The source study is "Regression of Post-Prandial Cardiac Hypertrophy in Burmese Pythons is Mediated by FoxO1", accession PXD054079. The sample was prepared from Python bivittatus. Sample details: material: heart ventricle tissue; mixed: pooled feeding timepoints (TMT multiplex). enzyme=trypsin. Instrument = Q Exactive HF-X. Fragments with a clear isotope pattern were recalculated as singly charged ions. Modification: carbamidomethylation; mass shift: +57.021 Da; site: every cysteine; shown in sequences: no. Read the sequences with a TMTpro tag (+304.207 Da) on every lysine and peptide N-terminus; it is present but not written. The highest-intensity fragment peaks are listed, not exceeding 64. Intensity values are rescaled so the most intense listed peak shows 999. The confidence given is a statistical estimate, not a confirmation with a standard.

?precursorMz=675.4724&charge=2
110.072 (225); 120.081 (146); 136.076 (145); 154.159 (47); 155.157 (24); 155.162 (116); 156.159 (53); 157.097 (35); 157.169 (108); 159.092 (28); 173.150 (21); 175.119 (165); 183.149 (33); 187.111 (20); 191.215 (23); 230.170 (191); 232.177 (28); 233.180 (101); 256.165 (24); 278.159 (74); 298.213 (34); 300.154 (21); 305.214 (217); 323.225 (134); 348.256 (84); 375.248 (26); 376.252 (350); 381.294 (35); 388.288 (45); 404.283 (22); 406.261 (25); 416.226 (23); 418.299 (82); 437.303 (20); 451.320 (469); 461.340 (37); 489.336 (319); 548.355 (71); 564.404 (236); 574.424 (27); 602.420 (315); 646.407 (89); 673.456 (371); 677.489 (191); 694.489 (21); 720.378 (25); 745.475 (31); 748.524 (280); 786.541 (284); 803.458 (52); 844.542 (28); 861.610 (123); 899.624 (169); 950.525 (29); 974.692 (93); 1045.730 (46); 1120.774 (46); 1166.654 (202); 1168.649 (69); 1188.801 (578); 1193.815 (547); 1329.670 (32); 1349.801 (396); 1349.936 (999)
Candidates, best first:
1) IAIALLK (40%)
2) IAIALIK (40%)
3) LALAIIK (10%)
4) LALALLK (10%)
Measured neutral mass: 1348.930 Da
Fragment matches, taking the likeliest candidate:
256.17  internal AIA
298.21  internal IAL
305.21  cleaved tag
418.30  b1
451.32  y1
461.34  a2
489.34  b2
564.40  y2
574.42  a3
602.42  b3
673.46  b4
677.49  y3
748.52  y4
786.54  b5
861.61  y5
899.62  b6
1349.94  parent